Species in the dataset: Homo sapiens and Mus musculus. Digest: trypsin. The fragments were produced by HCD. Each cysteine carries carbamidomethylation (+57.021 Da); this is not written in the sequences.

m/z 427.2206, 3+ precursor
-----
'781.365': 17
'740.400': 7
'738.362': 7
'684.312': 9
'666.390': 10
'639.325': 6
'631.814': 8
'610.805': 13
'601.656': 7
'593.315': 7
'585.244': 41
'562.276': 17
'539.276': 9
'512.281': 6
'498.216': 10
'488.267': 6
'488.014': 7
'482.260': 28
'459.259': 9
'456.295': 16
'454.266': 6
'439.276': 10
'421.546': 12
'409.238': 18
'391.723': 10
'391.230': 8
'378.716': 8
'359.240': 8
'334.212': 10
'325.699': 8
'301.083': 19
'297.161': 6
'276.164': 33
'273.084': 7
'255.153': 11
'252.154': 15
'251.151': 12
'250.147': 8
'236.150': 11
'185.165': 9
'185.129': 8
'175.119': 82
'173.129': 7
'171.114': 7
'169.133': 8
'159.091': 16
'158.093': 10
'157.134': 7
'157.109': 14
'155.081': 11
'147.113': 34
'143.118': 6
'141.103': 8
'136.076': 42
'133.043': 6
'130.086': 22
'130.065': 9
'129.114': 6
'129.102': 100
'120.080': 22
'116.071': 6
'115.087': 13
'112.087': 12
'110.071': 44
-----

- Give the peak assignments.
  112.087 imm. R-NH3 | 129.114 a1+ | 133.043 imm. C(cam) | 136.076 imm. Y | 157.109 b2++ | 158.093 y1-NH3+ | 159.091 imm. W | 175.119 y1+ | 250.147 b3++ | 391.723 b6++ | 421.546 precursor-NH3+++ | 482.260 b3-NH3+ | 498.216 y3+ | 562.276 y8++ | 585.244 y4+ | 684.312 y5+ | 781.365 y6+

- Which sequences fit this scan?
  RRWPVSYCR, confident, 99%

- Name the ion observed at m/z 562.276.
  m/z 562.276 is identified as y8++, representing the last 8 residues (RWPVSYCR), charge 2+.